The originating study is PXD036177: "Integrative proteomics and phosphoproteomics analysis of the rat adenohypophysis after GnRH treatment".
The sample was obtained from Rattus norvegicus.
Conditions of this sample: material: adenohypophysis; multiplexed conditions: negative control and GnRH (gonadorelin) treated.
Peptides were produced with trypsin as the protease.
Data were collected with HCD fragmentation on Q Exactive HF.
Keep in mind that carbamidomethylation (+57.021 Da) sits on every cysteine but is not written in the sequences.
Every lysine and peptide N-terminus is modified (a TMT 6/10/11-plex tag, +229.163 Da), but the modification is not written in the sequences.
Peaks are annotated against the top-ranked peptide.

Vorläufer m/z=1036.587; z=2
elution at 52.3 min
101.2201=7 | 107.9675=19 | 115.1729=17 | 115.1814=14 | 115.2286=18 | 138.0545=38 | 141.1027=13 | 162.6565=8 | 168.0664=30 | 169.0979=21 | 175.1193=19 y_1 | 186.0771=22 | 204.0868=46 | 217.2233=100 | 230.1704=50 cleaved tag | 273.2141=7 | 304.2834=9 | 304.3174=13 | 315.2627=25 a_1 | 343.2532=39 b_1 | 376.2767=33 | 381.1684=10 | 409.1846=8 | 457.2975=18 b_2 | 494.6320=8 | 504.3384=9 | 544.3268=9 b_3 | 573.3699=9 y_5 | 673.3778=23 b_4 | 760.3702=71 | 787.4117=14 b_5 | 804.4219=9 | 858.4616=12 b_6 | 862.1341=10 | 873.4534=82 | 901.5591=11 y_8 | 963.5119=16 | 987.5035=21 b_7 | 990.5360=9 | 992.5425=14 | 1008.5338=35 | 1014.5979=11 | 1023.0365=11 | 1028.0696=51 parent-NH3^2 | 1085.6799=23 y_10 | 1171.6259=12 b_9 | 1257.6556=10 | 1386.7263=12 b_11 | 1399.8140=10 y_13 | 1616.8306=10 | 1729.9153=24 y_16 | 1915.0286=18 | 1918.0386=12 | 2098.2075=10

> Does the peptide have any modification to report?
No, there is none to report.

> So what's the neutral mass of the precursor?
Subtract 1.00728 from the m/z and multiply the result by 2: 2071.159 Da.

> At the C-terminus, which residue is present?
It is arginine (R).

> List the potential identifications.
{"INSENAEALSQLLTLAR": "high"}

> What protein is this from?
E3 ubiquitin-protein ligase (Ubr1, D5MTG9), residues 1221 to 1237.

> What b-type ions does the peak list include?
b1, b2, b3, b4, b5, b6, b7, b9 and b11.

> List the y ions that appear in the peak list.
y1, y5, y8, y10, y13 and y16.